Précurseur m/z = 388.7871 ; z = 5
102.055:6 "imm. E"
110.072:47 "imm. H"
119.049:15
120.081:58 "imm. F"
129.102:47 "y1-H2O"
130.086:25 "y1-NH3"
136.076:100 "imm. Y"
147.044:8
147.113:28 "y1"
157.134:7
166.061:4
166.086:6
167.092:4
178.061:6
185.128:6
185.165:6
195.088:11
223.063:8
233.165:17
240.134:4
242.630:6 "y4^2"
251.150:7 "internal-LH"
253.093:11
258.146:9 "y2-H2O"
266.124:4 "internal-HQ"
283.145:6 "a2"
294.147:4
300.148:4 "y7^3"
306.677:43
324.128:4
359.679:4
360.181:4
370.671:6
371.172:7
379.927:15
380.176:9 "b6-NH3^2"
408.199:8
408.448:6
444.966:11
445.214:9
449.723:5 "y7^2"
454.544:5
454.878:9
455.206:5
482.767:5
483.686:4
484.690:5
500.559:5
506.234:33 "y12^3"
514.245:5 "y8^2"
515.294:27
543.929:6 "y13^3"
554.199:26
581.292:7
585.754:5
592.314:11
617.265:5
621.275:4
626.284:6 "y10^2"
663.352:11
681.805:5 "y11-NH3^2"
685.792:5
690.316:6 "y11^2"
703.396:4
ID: YFLHQSHEEREHAEK, probability 0.99
Mods: none | Elemental formula: C85H122N26O27 | Precursor mass error: +0.9 ppm | Bond coverage: 8 of 14 | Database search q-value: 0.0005 | Protein match: Ferritin heavy chain (FTH1, P02794) | Protein positions: 55-69 | Organism: Homo sapiens | Order not shown by the fragments: Y1-F2, S6-H7, E9-E11, H12-E14

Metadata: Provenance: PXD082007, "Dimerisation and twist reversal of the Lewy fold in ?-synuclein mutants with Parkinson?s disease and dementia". Sample origin: Homo sapiens. The sample: material: brain; extract: sarkosyl-insoluble fraction; clinical group: Parkinson's disease; method: label-free LC-MS/MS, Q Exactive Plus. Protease used: trypsin. Fragmentation was carried out by HCD.